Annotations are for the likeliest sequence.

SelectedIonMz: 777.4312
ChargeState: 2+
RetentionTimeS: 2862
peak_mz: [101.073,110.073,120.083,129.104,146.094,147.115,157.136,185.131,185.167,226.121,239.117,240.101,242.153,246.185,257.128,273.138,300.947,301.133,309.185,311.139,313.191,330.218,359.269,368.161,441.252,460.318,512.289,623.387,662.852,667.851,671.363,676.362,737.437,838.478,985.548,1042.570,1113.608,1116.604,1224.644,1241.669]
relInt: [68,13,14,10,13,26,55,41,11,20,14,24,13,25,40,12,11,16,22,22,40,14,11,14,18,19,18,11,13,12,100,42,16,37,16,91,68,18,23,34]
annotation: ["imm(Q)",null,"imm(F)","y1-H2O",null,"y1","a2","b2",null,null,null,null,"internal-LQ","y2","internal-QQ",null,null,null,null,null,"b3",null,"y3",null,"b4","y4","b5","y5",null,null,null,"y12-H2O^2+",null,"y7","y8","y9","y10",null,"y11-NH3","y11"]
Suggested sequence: ALQQAGFTNYTIVK
Probability correct: 0.99
Modifications: none
Calculated monoisotopic mass: 1552.8249 Da
Bond coverage: 11 of 13
Residues the ladder does not order: A1-L2, T8-N9

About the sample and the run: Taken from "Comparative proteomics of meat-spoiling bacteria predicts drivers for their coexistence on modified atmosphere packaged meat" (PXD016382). Experimental condition: material: bacterial cells; medium: meat simulation medium; time: exponential growth phase. Proteolysis was carried out with trypsin. MS instrument: Q Exactive HF-X | fragmentation: HCD.